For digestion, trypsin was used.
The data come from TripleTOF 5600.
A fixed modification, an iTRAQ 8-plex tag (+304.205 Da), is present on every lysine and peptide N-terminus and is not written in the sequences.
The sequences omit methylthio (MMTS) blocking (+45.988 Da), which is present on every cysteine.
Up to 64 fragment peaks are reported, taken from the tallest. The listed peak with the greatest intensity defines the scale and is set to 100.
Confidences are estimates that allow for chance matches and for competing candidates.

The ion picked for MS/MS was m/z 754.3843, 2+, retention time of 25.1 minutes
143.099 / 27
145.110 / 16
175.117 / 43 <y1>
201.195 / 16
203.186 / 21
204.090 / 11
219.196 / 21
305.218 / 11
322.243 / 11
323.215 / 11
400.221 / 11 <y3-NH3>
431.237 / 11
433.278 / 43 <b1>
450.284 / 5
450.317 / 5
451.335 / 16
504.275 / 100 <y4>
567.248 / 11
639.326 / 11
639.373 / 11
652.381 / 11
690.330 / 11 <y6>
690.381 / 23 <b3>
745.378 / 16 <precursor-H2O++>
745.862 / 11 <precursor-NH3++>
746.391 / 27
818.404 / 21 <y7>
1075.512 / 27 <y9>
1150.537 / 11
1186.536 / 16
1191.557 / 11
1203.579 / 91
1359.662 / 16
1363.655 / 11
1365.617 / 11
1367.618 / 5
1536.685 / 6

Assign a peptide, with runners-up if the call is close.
{"QQEQADSLER": "99%"}

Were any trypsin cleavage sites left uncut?
Missed sites: 0.